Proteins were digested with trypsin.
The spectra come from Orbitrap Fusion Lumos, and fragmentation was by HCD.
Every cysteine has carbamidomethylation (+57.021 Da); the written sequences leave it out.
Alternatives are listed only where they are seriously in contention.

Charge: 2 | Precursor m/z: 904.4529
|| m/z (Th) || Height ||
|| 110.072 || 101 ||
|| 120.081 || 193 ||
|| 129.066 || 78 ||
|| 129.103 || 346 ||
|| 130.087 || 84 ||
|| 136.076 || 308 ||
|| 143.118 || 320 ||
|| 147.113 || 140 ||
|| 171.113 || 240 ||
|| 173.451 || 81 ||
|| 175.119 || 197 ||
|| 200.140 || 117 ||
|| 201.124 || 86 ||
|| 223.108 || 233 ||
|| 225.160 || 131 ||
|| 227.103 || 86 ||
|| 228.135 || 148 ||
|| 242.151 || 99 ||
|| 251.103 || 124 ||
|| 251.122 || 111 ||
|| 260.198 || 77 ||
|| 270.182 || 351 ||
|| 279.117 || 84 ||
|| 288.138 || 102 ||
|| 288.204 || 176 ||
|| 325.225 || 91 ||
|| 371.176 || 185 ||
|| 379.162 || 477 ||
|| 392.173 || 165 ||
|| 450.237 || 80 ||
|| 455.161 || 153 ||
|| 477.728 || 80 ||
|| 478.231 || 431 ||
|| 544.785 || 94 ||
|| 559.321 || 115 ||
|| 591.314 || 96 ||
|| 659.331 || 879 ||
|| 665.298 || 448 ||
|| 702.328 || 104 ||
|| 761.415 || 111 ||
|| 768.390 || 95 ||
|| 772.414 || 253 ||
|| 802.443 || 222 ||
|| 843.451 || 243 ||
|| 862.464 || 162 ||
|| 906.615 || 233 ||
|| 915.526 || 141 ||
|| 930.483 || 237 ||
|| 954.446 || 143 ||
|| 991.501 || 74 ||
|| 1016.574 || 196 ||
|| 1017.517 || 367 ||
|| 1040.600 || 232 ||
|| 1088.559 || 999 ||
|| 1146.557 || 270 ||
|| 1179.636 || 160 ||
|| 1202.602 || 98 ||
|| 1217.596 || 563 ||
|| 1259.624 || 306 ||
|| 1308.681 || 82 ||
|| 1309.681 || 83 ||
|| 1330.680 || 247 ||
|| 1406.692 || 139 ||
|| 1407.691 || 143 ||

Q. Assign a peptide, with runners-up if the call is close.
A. SYQVIAESSALPAVCGR (very high)

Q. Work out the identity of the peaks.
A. 175.119 [y1] | 392.173 [y3] | 659.331 [y6] | 772.414 [y7] | 843.451 [y8] | 930.483 [y9] | 1017.517 [y10] | 1146.557 [y11] | 1217.596 [y12] | 1330.680 [y13] | 251.103 [b2] | 379.162 [b3] | 478.231 [b4] | 591.314 [b5] | 223.108 [a2] | 450.237 [a4] | 136.076 [imm Y]
Probable co-eluting peptide: IGVMFGNPETTTGGNALK/2 at m/z 903.95, with 147.113 [y1] | 171.113 [b2] | 260.198 [y2] | 270.182 [b3] | 559.321 [y6] | 761.415 [y8] | 862.464 [y9] | 991.501 [y10] | 1088.559 [y11] | 1202.602 [y12] | 1259.624 [y13] | 1406.692 [y14]